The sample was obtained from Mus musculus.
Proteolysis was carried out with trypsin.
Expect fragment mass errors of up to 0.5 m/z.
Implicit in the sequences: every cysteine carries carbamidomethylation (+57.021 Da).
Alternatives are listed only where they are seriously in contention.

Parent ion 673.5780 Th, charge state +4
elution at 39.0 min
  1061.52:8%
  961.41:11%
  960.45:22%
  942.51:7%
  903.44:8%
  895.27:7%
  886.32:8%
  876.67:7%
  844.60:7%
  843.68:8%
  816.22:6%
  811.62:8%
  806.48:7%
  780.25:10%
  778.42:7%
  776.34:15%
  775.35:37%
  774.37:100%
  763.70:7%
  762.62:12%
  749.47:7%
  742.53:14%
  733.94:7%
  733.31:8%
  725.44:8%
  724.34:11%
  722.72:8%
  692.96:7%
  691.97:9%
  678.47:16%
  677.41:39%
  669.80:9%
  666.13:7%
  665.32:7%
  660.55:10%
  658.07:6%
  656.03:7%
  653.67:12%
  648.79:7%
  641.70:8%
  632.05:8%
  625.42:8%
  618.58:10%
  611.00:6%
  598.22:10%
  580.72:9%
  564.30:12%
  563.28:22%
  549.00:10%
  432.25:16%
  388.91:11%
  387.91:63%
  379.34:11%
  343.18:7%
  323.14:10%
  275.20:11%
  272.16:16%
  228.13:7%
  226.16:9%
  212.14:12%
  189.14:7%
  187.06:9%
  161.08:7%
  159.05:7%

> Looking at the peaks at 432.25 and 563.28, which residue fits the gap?
The distance between the peaks is 131.03, which fits the residue mass of methionine (M), 131.04.

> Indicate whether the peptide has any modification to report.
No, there is none to report.

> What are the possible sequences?
TSGPPKGPSKASSVTTFTGEPNMCPR
How sure: 99%

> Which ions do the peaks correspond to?
161.08 a2 | 189.14 b2 | 228.13 b3-H2O | 272.16 y2 | 343.18 b4 | 387.91 y6 2+ | 432.25 y3 | 563.28 y4 | 625.42 b7 | 641.70 b14 2+ | 677.41 y5 | 678.47 y5 13C | 691.97 b15 2+ | 742.53 b16 2+ | 774.37 y6 | 775.35 y6 13C | 895.27 b19 2+ | 903.44 y7 | 960.45 y8 | 961.41 y8 13C | 1061.52 y9

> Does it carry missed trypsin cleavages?
Total missed: 2 (after K6 and K10).

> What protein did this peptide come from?
Cysteine-rich protein 2 (Crip2, Q9DCT8), residues 103 to 128.

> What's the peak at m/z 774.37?
The signal at m/z 774.37 corresponds to y6, namely the last 6 residues (PNMCPR), charge 1+.

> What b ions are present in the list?
b2, b4, b7, b14, b15, b16 and b19.